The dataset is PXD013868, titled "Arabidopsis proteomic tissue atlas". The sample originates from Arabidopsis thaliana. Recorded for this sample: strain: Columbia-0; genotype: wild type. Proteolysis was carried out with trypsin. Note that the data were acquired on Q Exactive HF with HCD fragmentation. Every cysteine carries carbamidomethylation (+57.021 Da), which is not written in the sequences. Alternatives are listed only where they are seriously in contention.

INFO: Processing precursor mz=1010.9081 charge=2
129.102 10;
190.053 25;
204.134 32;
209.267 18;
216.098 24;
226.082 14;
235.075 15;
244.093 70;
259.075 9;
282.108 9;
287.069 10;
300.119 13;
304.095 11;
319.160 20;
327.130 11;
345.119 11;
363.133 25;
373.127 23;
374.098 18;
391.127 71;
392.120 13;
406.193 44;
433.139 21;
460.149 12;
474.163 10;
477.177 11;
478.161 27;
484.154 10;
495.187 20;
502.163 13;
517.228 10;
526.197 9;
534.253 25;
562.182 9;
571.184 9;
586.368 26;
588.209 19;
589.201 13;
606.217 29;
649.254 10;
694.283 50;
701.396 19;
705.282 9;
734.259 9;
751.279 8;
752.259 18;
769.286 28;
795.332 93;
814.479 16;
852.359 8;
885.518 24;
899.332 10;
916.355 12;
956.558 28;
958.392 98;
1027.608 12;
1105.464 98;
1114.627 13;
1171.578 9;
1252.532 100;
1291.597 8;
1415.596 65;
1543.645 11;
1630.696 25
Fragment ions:
204.134,y2
319.160,y3
406.193,y4
534.253,y5
694.283,y6
795.332,y7
958.392,y8
1105.464,y9
1252.532,y10
1415.596,y11
1543.645,y12
1630.696,y13
244.093,b2
391.127,b3
478.161,b4
606.217,b5
769.286,b6
916.355,b7
129.102,y1-H2O
517.228,y5-NH3
226.082,b2-H2O
327.130,b3-CH4SO
374.098,b3-NH3
460.149,b4-H2O
588.209,b5-H2O
705.282,b6-CH4SO
751.279,b6-H2O
752.259,b6-NH3
852.359,b7-CH4SO
899.332,b7-NH3
216.098,a2
363.133,a3
235.075,internal-M[Oxidation]S
477.177,internal-TCQS
526.197,internal-M[Oxidation]SQY
Candidates:
- NEM[Oxidation]SQYFFYTCQSDGK (prob. 99%)
Formula: C87H121N21O31S2
Calculated mass: 2019.7979 Da
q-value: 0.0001
Protein: Protein TIC 214 (TIC214, P56785)